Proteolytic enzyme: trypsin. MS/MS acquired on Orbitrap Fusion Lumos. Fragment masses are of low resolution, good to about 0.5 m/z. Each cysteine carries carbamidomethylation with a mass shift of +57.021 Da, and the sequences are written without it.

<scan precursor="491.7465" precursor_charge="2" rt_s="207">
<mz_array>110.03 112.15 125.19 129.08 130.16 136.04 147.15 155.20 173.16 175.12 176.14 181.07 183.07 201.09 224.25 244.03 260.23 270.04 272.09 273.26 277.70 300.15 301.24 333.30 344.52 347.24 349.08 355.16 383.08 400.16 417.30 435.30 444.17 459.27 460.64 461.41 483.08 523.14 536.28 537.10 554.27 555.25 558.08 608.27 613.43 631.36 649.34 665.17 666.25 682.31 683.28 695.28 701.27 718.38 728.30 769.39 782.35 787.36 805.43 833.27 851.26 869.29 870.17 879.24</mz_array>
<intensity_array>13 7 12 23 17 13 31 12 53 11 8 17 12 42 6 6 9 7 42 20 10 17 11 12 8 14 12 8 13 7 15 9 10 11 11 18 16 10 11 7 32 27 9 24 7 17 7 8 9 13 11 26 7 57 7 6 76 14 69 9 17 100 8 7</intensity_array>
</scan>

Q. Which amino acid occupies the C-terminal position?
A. Lysine, i.e. K.

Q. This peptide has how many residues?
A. The peptide is 9 residues long.

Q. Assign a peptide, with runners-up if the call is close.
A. LSSSM[Oxidation]NSIK
Conf.: very high
Also possible: none close

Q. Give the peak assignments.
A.
mz,ion
129.08,y1-H2O+
147.15,y1+
173.16,a2+
183.07,b2-H2O+
201.09,b2+
260.23,y2+ or a3+
270.04,b3-H2O+
347.24,y3+
435.30,y8++
608.27,y5+
695.28,y6+
782.35,y7+
869.29,y8+
870.17,y8+ 13C

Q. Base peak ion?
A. The ion y8+ accounts for m/z 869.29: the last 8 residues (SSSMNSIK), charge 1+.